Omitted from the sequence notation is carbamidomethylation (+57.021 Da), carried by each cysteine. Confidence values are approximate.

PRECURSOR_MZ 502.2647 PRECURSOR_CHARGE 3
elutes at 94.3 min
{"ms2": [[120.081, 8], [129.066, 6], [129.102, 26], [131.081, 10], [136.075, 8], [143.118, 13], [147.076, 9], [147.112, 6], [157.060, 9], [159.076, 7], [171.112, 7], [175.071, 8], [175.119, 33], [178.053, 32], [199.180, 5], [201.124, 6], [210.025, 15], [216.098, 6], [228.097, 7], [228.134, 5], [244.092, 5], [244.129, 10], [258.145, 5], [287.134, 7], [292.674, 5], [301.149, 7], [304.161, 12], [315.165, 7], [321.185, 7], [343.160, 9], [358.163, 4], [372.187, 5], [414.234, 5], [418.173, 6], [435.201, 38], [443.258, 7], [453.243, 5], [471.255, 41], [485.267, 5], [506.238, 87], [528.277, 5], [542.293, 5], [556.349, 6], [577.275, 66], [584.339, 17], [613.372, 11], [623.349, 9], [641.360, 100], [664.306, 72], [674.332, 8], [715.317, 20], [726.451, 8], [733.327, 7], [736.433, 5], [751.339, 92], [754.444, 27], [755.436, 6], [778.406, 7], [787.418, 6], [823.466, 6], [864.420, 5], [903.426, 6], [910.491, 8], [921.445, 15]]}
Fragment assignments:
| m/z | ion |
|---|---|
| 175.119 | y1 +R |
| 304.161 | y2 +E |
| 435.201 | y3 +M |
| 506.238 | y4 +A |
| 577.275 | y5 +A |
| 664.306 | y6 +S |
| 751.339 | y7 +S |
| 864.420 | y8 +L |
| 921.445 | y9 +G |
| 244.129 | b2 +KD |
| 315.165 | b3 +A |
| 372.187 | b4 +G |
| 471.255 | b5 +V |
| 584.339 | b6 +L |
| 292.674 | b6^2+ |
| 641.360 | b7 +G |
| 321.185 | b7^2+ |
| 754.444 | b8 +L |
| 287.134 | y2-NH3 |
| 418.173 | y3-NH3 |
| 733.327 | y7-H2O |
| 903.426 | y9-H2O |
| 453.243 | b5-H2O |
| 623.349 | b7-H2O |
| 736.433 | b8-H2O |
| 823.466 | b9-H2O |
| 910.491 | b10-H2O |
| 443.258 | a5 |
| 726.451 | a8 |
| 129.066 | int. AG |
| 131.081 | int. SA-CO |
| 143.118 | int. LG-CO |
| 147.076 | int. SS-CO |
| 157.060 | int. SS-H2O |
| 159.076 | int. SA |
| 171.112 | int. LG |
| 175.071 | int. SS |
| 201.124 | int. LS |
| 228.134 | int. AGV |
| 244.092 | int. DAG |
| 258.145 | int. GLS |
| 343.160 | int. DAGV |
Candidates, best first: {"KDAGVLGLSSAAMER": 0.99}
PTMs: none; Intensity explained: 80%; Backbone bonds with an ion: 13 of 14; Species: Drosophila melanogaster; Precursor neutral mass: 1503.772 Da; Order not shown by the fragments: K1-D2

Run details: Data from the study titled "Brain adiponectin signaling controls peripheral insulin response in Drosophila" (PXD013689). Origin (species): Drosophila melanogaster. Sample details: material: whole larvae lysate; extract: anti-Myc immunoprecipitation. Digestion of the proteins employed trypsin. Spectrometer: Q Exactive.